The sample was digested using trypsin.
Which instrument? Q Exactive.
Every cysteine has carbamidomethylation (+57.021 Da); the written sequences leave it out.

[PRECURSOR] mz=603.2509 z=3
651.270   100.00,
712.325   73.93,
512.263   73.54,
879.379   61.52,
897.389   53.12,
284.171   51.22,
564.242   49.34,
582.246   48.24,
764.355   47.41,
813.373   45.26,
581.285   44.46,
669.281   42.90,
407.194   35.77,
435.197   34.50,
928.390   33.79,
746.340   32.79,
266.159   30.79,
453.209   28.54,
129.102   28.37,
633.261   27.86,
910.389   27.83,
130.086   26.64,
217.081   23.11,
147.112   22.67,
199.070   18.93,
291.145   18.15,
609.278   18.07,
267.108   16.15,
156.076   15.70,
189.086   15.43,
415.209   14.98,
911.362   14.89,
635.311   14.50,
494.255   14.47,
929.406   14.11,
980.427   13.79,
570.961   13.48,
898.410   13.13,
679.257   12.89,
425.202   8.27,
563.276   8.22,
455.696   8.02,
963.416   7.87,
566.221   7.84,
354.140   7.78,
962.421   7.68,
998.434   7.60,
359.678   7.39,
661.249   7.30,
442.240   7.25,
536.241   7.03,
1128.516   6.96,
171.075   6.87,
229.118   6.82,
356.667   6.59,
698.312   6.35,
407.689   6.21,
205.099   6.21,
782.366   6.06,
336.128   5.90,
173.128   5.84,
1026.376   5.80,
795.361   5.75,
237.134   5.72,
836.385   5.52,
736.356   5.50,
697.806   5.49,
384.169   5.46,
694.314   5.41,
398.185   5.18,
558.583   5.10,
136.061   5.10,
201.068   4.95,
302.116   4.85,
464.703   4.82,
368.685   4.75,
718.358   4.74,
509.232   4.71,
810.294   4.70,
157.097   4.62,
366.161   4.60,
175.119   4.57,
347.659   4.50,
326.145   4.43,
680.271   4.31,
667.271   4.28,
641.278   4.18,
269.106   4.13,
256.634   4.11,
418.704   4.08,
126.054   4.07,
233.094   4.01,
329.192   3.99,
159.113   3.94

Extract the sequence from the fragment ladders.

The 3+ precursor ion, m/z 603.2509, has neutral mass 1806.731 Da.

The y ions, taken from the C-terminus, build up from water plus a proton (19.018):
y1 147.112: +128.094 = K
y2 284.171: +137.059 = H
y3 415.209: +131.038 = M
y4 512.263: +97.054 = P
y5 679.257: +166.994 = S(+79.97)
y6 810.294: +131.037 = M
y8 1026.376: +216.082 = a mass that would fit D + T, or E + S
Intact peptide (MH+) less the final y ion: 781.36 = a stretch that the mass alone does not identify

b series | from N-terminus | start H+ (1.007):
b2 217.081: +216.074 = a mass that would fit D + T, or E + S
b4 453.209: +236.128 = a mass that would fit H + V
b5 582.246: +129.037 = E
b6 669.281: +87.035 = S
b7 782.366: +113.085 = L/I
b8 897.389: +115.023 = D
b9 998.434: +101.045 = T

Together the steps give <gap 216.074><gap 236.128>ESLDTMS[Phospho]PMHK, with each open stretch written as its mass. Any L could be I.

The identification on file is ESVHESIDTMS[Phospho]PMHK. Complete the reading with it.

216.074: ES, 216.075 by calculation
236.128: VH, 236.127 by calculation
Total: 1806.732 Da calculated, 1806.731 Da from the precursor.

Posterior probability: 0.99
Peaks accounted for: 651.27 b6-H2O, 712.33 y6-H3PO4, 512.26 y4, 879.38 b8-H2O, 897.39 b8, 284.17 y2, 564.24 b5-H2O, 582.25 b5, 764.36 b7-H2O, 813.37 y7-H3PO4, 581.29 y5-H3PO4, 669.28 b6, 407.19 y7-H3PO4++, 435.20 b4-H2O, 928.39 y8-H3PO4, 266.16 y2-H2O, 453.21 b4, 129.10 y1-H2O, 130.09 y1-NH3, 217.08 b2, 147.11 y1, 199.07 b2-H2O, 291.15 y5-H3PO4++, 267.11 int. HE, 189.09 a2, 415.21 y3, 911.36 y7, 494.26 y4-H2O, 980.43 b9-H2O, 679.26 y5, 354.14 int. HES, 998.43 b9, 661.25 y5-H2O, 1128.52 y10-H3PO4, 229.12 int. ID, 356.67 y6-H3PO4++, 698.31 y12-H3PO4++ iso1, 205.10 int. TM-CO, 782.37 b7, 336.13 int. HES-H2O, 1026.38 y8, 237.13 int. VH, 697.81 y12-H3PO4++, 398.19 y3-NH3, 464.70 y8-H3PO4++, 810.29 y6, 366.16 int. PMH, 326.15 b6-H2O++, 269.11 int. MH, 256.63 y4++, 233.09 int. TM